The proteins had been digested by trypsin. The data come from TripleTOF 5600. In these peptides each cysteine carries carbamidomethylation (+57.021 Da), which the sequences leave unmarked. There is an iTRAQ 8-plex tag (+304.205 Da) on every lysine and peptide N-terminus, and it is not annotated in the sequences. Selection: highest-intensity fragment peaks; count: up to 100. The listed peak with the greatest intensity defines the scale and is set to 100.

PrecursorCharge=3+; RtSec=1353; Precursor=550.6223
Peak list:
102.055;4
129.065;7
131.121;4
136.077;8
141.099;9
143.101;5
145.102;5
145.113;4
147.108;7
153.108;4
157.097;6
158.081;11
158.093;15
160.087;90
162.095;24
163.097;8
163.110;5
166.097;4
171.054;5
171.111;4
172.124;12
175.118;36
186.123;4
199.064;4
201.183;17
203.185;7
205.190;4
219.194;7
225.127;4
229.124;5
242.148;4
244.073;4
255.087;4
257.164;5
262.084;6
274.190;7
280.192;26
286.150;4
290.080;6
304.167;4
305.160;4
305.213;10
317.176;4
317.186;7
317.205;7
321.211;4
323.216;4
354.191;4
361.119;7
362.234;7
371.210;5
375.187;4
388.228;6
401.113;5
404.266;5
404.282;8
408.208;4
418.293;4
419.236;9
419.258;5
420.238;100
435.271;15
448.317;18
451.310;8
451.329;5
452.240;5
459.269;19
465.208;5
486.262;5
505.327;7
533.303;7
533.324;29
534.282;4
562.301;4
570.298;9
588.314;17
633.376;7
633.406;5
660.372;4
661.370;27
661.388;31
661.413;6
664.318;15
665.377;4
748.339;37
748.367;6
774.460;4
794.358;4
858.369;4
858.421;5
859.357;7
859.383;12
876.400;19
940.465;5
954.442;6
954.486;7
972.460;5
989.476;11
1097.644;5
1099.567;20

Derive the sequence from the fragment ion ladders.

In neutral form, the 3+ precursor at m/z 550.6223 has a mass of 1648.845 Da.

The y series is read from the C-terminus and starts from water plus a proton (19.018):
y1 175.118: +156.100 = R
y2 274.190: +99.072 = V
y3 388.228: +114.038 = N
y4 459.269: +71.041 = A
y5 588.314: +129.045 = E
y6 748.339: +160.025 = C(+57.02)
y7 876.400: +128.061 = Q
y8 989.476: +113.076 = L/I
Mass difference, last y ion to MH+: 660.38 = a gap, left open

The b series goes from the N-terminus, and its starting value is a proton (1.007):
b1 420.238: +419.231 = D with the terminal +304.21
b2 533.324: +113.086 = L/I
b3 661.388: +128.064 = Q
b4 774.460: +113.072 = L/I

Match = DLQLQCEANVR, mass (calc.) = 1648.851 Da. The ladders do not distinguish L from I.

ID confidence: near certain
Assignments: imm(E) = 102.06, y1-NH3 = 158.09, y1 = 175.12, y2-NH3 = 257.16, y2 = 274.19, y5-NH3^2 = 286.15, whole tag = 305.21, CEA internal = 361.12, y3-NH3 = 371.21, y3 = 388.23, b1 = 420.24, y4 = 459.27, a2 = 505.33, b2 = 533.32, y5-H2O = 570.30, y5 = 588.31, a3 = 633.38, b3 = 661.39, y6 = 748.34, b4 = 774.46, y7-NH3 = 859.38, y7 = 876.40, y8-NH3 = 972.46, y8 = 989.48